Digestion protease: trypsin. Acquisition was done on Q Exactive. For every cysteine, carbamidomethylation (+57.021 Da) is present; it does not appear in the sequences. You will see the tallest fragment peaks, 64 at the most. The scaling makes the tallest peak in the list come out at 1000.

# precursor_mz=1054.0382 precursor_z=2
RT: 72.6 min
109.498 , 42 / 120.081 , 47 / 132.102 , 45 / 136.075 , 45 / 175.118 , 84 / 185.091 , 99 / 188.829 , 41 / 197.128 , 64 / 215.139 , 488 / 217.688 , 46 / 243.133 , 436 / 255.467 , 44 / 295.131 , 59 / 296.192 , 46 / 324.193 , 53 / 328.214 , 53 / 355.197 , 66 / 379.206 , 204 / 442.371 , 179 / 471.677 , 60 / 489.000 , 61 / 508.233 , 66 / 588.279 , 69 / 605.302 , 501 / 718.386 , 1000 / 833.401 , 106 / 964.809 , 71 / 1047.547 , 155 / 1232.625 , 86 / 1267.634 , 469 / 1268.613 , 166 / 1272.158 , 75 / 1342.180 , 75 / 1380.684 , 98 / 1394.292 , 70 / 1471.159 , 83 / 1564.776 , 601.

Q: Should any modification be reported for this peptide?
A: No, none to report.

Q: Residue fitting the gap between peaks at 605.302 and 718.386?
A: Spacing 113.084 -> leucine or isoleucine (L/I), residue mass 113.084.

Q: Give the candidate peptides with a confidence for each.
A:
1. ELVSNPSLGYTLDLPEGFR (very high)

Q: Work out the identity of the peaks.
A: 718.386: y6, 1564.776: y14, 605.302: y5, 215.139: a2, 1267.634: y11, 243.133: b2, 379.206: y3, 1047.547: y9, 833.401: y7, 185.091: PS internal, 175.118: y1, 588.279: y5-NH3, 355.197: PSLG internal, 324.193: b3-H2O, 120.081: immonium F, 136.075: immonium Y

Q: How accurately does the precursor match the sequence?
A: Error -0.7 ppm vs. calculated m/z 1054.0389.

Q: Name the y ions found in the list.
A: y1, y3, y5, y6, y7, y9, y11 and y14.